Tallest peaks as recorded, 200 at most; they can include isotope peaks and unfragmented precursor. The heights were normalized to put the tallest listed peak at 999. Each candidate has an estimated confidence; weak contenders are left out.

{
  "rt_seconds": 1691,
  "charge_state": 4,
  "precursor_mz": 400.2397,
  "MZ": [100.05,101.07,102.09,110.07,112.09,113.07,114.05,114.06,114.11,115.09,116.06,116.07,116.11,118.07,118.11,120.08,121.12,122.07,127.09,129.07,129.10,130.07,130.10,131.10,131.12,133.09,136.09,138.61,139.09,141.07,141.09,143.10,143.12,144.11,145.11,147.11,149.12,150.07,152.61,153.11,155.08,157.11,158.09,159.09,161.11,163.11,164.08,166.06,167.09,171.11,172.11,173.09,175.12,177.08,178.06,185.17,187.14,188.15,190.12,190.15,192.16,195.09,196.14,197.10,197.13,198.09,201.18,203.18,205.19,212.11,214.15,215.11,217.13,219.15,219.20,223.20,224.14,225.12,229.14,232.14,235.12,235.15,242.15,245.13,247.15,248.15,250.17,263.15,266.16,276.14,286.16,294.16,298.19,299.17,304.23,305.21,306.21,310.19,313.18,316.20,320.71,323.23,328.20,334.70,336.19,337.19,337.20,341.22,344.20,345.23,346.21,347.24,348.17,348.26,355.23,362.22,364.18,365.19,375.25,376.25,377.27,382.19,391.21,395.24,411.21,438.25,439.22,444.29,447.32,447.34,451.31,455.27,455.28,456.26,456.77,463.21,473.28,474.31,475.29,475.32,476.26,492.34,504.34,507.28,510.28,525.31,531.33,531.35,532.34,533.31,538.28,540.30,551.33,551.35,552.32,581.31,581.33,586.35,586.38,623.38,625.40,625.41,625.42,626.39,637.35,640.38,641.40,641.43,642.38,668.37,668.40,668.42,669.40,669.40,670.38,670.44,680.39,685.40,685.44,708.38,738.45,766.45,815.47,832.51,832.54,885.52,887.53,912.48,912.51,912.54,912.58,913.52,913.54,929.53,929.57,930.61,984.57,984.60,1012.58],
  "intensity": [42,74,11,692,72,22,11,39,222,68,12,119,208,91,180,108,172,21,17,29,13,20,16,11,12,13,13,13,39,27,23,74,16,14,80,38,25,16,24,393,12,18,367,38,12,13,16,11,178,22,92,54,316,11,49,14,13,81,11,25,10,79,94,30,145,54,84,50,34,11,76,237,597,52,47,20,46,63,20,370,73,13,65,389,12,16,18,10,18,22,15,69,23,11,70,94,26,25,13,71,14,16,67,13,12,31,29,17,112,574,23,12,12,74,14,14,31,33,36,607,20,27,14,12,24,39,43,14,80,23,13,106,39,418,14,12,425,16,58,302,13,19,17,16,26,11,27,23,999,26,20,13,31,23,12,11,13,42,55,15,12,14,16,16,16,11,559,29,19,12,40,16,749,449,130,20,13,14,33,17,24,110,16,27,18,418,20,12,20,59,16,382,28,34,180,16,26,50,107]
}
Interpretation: (+304.21)-AVGHPFVIQLGR
Match confidence: almost certain
Modified residues: an iTRAQ 8-plex tag on the N-terminus
Molecular formula: C67[13C]7H120N21[15N]O17
Monoisotopic mass: 1596.9407 Da
Explained intensity: 67%
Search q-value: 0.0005
From protein: Importin N-terminal domain-containing protein (XPO1, A0ABI7VS72)
Species: Felis catus
Observed mass: 1596.930 Da
Order not fixed by the main ion series: none
Peaks accounted for: 101.07 (imm. Q) | 110.07 (imm. H) | 112.09 (imm. R-17) | 114.11 (tag reporter) | 116.11 (tag reporter) | 118.11 (tag reporter) | 121.12 (tag reporter) | 143.12 (internal-LG-28) | 158.09 (y(1)-17) | 159.09 (y(1)-17 isotope) | 167.09 (internal-GH-28) | 171.11 (internal-LG) | 175.12 (y(1)) | 195.09 (internal-GH) | 214.15 (internal-IQ-28) | 215.11 (y(2)-17) | 217.13 (internal-PF-28) | 232.14 (y(2)) | 235.12 (internal-HP) | 242.15 (internal-IQ) | 245.13 (internal-PF) | 247.15 (internal-FV) | 294.16 (internal-VGH) | 299.17 (internal-QLG) | 328.20 (y(3)-17) | 344.20 (internal-PFV) | 345.23 (y(3)) | 348.26 (a(1)) | 355.23 (internal-IQL) | 376.25 (b(1)) | 382.19 (internal-HPF) | 391.21 (internal-VGHP) | 447.32 (a(2)) | 455.27 (y(4)-18) | 456.26 (y(4)-17) | 473.28 (y(4)) | 475.32 (b(2)) | 504.34 (a(3)) | 525.31 (y(9)-17^2) | 532.34 (b(3)) | 641.40 (a(4)) | 668.40 (y(6)-17) | 669.40 (b(4)) | 685.44 (y(6)) | 738.45 (a(5)) | 766.45 (b(5)) | 815.47 (y(7)-17) | 832.51 (y(7)) | 885.52 (a(6)) | 912.54 (y(8)-17) | 913.52 (b(6)) | 913.54 (y(8)-17 isotope) | 929.57 (y(8)) | 1012.58 (b(7))

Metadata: organism=Felis catus. Sample conditions: time: 7 days post-infection. The protein sample was treated with trypsin for digestion. The spectra were recorded on TripleTOF 5600.